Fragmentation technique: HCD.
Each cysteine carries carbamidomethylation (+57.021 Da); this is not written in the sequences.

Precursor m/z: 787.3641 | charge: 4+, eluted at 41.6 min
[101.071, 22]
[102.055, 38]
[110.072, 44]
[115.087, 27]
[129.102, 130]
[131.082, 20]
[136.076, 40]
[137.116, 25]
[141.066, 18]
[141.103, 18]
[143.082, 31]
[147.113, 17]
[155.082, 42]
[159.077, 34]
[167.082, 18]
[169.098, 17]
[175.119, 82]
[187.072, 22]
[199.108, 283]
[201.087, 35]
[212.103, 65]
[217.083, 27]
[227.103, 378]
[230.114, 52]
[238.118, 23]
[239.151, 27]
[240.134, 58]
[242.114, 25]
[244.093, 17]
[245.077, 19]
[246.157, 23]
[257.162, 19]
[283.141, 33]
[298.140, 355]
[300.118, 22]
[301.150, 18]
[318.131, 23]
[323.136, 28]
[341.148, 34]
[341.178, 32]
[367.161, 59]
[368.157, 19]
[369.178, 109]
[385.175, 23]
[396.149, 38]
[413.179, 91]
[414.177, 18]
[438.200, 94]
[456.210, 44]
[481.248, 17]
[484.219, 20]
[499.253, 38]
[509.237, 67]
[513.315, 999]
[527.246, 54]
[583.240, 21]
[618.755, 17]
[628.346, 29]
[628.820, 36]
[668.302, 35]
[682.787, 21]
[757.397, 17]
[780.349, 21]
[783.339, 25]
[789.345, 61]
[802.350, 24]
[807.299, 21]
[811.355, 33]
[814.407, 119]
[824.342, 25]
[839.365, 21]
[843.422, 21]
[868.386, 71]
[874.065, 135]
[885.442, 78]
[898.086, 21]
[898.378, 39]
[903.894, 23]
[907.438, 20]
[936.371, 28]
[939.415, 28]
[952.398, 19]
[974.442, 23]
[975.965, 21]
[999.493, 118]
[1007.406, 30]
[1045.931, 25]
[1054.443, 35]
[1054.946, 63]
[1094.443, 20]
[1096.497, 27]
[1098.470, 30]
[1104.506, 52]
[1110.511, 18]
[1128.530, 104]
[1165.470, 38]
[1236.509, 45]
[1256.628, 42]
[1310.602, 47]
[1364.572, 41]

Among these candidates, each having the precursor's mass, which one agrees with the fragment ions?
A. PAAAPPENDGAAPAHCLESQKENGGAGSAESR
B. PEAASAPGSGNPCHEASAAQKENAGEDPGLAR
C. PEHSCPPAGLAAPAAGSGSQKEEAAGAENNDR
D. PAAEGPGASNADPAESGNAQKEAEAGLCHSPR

Answer B: PEAASAPGSGNPCHEASAAQKENAGEDPGLAR. Count of matched b and y ions: 3 for A, 22 for B, 2 for C and 4 for D.

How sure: almost certain, 99%
What each peak is:
y1 +R	175.119
y2 +A	246.157
y5 +PGL	513.315
y5++	257.162
y6 +D	628.346
y8 +GE	814.407
y9 +A	885.442
y10 +N	999.493
y11 +E	1128.530
y12 +K	1256.628
y12++	628.820
y18++	907.438
y19++ +H	975.965
y21++ +PC	1104.506
y26++	1310.602
y26+++	874.065
b2 +PE	227.103
b3 +A	298.140
b4 +A	369.178
b5 +S	456.210
b6 +A	527.246
b11	939.415
y11-H2O	1110.511
b5-H2O	438.200
b6-H2O	509.237
a2	199.108
a6	499.253
internal AA-CO	115.087
internal AS-CO	131.082
internal AS-H2O	141.066
internal AP-CO	141.103
internal AA	143.082
internal PG	155.082
internal AS	159.077
internal AP	169.098
internal GE	187.072
internal EA	201.087
internal NP	212.103
internal ED-CO	217.083
internal AAS	230.114
internal PGS	242.114
internal EN	244.093
internal ED	245.077
internal AASA	301.150
internal PGSGN	413.179
Q immonium	101.071
E immonium	102.055
H immonium	110.072